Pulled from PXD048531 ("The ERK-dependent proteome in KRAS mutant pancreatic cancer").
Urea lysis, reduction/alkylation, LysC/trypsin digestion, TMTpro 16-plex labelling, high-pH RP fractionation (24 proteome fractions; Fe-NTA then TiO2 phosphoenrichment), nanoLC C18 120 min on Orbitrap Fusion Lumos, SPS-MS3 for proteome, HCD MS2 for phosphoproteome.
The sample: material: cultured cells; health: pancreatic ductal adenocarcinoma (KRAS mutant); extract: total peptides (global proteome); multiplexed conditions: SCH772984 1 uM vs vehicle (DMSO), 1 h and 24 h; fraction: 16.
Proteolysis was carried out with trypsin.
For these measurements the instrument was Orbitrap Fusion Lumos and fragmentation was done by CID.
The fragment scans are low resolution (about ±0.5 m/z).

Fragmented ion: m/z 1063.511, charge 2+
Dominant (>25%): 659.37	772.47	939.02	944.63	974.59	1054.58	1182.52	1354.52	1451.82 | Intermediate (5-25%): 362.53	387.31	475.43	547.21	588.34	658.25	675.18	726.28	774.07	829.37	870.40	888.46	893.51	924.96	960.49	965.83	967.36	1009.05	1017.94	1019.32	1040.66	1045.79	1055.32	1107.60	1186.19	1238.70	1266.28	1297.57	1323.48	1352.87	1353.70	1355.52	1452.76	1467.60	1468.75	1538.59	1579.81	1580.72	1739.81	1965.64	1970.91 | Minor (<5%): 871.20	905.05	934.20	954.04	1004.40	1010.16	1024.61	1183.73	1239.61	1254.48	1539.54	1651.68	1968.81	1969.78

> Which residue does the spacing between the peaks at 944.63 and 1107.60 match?
The separation is 162.97, consistent with tyrosine (Y) at residue mass 163.06.

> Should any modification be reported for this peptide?
Yes, the following: a TMTpro tag on the N-terminus, carbamidomethylation on C13 and carbamidomethylation on C16.

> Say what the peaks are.
387.31 y3 +HAC[Carbamidomethyl]
547.21 y4 +C[Carbamidomethyl]
675.18 y5 +Q
774.07 y6 +V
888.46 y7 +N
1019.32 y8 +M
1182.52 y9 +Y
1297.57 y10 +D
1354.52 y11 +G
1467.60 y12 +L
1538.59 y13 +A
1651.68 y14 +L
475.43 b2 +[TMTpro]-GL
588.34 b3 +L
659.37 b4 +A
772.47 b5 +L
829.37 b6 +G
944.63 b7 +D
1107.60 b8 +Y
1238.70 b9 +M
1352.87 b10 +N
1451.82 b11 +V
1579.81 b12 +Q
1739.81 b13 +C[Carbamidomethyl]
939.02 b14(2+) +H
974.59 b15(2+) +A
658.25 y5-17
870.40 y7-18
1054.58 p-18(2+)
1239.61 b9 M+1
1353.70 b10 M+1
1355.52 y11 M+1
1452.76 b11 M+1
1468.75 y12 M+1
1539.54 y13 M+1
1580.72 b12 M+1

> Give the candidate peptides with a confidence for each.
[TMTpro]-GLLALGDYMNVQC[Carbamidomethyl]HAC[Carbamidomethyl]
Probability correct: 0.99
Other contenders: none close

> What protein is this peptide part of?
Eukaryotic initiation factor 4A-III (EIF4A3, P38919), residues 125 to 140.

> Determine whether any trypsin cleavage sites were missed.
No missed cleavages.

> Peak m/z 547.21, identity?
The peak at m/z 547.21 belongs to y4, i.e. the last 4 residues (CHAC), charge 1+.

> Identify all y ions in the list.
y3, y4, y5, y6, y7, y8, y9, y10, y11, y12, y13 and y14.